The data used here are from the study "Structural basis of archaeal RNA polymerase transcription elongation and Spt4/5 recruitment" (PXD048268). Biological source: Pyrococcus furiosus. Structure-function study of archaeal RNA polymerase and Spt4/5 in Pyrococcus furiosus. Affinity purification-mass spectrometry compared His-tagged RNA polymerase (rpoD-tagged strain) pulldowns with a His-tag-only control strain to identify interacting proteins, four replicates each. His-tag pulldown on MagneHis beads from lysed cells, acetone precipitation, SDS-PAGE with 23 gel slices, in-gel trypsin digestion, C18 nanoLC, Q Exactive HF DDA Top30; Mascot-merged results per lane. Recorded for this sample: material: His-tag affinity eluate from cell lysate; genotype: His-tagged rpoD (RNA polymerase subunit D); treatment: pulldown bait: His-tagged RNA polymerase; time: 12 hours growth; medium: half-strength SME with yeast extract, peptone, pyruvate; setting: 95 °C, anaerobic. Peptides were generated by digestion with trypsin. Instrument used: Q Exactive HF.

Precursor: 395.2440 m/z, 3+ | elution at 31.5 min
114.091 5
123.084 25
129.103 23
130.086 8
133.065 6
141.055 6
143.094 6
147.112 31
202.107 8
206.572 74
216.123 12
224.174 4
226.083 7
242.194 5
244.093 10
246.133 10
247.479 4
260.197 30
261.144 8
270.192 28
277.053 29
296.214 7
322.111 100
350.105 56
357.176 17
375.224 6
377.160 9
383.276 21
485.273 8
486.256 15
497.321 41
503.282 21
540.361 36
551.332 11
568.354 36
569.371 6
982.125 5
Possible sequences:
  RLINALQDLK, 0.99
Modifications: none
Elemental formula: C52H94N16O15
Theoretical neutral mass: 1182.7085 Da
Explained intensity: 46%
Cleavages seen: 8 of 9
Fragment matches: {"129.103": "y1-H2O", "130.086": "y1-NH3", "147.112": "y1", "242.194": "a2", "260.197": "y2", "270.192": "b2", "357.176": "int(LQD)", "375.224": "y3", "383.276": "b3", "485.273": "y4-H2O", "486.256": "y4-NH3", "497.321": "b4", "503.282": "y4", "540.361": "a5", "551.332": "b5-NH3", "568.354": "b5"}